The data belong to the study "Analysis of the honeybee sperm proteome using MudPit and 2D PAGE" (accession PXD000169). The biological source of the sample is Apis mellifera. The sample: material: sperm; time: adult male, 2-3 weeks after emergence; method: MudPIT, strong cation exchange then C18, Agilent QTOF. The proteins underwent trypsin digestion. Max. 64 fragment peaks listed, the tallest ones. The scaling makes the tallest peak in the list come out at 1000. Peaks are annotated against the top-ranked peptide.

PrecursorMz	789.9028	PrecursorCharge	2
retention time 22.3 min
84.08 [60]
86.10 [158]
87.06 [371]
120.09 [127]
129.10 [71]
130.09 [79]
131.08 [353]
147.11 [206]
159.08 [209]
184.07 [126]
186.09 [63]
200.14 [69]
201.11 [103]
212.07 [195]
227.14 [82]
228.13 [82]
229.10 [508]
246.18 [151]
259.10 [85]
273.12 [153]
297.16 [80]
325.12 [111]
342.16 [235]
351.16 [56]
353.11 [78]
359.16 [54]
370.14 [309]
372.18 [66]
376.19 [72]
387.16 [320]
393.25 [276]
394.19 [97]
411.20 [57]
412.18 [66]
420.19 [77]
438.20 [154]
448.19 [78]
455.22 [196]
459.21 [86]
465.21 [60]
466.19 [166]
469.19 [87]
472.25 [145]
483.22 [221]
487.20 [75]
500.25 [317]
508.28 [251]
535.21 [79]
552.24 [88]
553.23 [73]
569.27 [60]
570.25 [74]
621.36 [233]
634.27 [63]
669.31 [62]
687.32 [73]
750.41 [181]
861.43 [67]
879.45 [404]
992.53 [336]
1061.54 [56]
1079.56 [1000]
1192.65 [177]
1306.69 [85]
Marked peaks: imm L/I = 86.10; imm N = 87.06; y1-H2O = 129.10; y1-NH3 = 130.09; a2 = 131.08; y1 = 147.11; b2 = 159.08; internal-AN = 186.09; internal-NL-CO = 200.14; internal-NL = 228.13; internal-NN = 229.10; y2 = 246.18; internal-EE = 259.10; b3 = 273.12; a4 = 359.16; b4-NH3 = 370.14; internal-IEE = 372.18; internal-LDF = 376.19; b4 = 387.16; y3 = 393.25; internal-SIEE = 459.21; a5 = 472.25; b5-NH3 = 483.22; internal-EELD = 487.20; b5 = 500.25; y4 = 508.28; b6-H2O = 569.27; b6-NH3 = 570.25; y5 = 621.36; y6 = 750.41; y7-H2O = 861.43; y7 = 879.45; y8 = 992.53; y9-H2O = 1061.54; y9 = 1079.56; y10 = 1192.65; y11 = 1306.69
Matches: {"SANNLSIEELDFVK": "confident, 99%"}
Chemical formula: C69H111N17O25
Error: -1.7 ppm
Intensity explained: 73%
Backbone bonds with an ion: 12 of 13
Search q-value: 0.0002
Termini: one end was not made by the enzyme
Order not fixed by the main ion series: S1-A2